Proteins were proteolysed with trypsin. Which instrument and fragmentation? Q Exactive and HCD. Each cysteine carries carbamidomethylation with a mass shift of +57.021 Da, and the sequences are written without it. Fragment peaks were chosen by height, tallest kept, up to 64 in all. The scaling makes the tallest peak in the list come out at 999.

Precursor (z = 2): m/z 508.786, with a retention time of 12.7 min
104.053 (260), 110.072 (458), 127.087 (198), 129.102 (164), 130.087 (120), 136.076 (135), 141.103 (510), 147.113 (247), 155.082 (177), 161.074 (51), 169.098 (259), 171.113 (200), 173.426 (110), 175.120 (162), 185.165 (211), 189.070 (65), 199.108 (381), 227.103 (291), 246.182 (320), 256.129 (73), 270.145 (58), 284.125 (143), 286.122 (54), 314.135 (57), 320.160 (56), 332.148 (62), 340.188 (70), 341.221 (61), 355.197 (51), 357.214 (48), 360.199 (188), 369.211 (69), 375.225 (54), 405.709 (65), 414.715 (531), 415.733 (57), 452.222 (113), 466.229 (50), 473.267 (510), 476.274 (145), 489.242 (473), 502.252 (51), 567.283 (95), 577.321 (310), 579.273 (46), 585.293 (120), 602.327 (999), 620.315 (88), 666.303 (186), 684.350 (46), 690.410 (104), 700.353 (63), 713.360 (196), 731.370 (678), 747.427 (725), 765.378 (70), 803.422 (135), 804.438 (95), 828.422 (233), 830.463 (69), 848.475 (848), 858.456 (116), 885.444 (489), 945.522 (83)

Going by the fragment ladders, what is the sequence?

In neutral form, the 2+ precursor at m/z 508.786 has a mass of 1015.557 Da.

y ions, from the C-terminus, starting at water plus a proton (19.018):
y1 147.113: +128.095 = K
y2 246.182: +99.069 = V
y3 375.225: +129.043 = E
y4 476.274: +101.049 = T
y5 577.321: +101.047 = T
y6 690.410: +113.089 = L/I
y7 747.427: +57.017 = G
y8 848.475: +101.048 = T
y9 945.522: +97.047 = P
MH+ - last y ion: 71.04 = A

The b ions, taken from the N-terminus, build up from a proton (1.007):
b2 169.098: +168.091 = a gap, perhaps A + P
b3 270.145: +101.047 = T

The matching peptide is APTGLTTEVK; 1015.555 Da is its calculated mass. Note that the steps do not separate L from I.

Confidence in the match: high, 99%
Ion assignments: 129.102 [y1-H2O]; 130.087 [y1-NH3]; 141.103 [a2]; 147.113 [y1]; 169.098 [b2]; 246.182 [y2]; 256.129 [int(PTG)]; 270.145 [b3]; 314.135 [int(TTE-H2O)]; 332.148 [int(TTE)]; 357.214 [y3-H2O]; 375.225 [y3]; 415.733 [y8-H2O²⁺]; 473.267 [y9²⁺]; 476.274 [y4]; 577.321 [y5]; 690.410 [y6]; 747.427 [y7]; 830.463 [y8-H2O]; 848.475 [y8]; 945.522 [y9]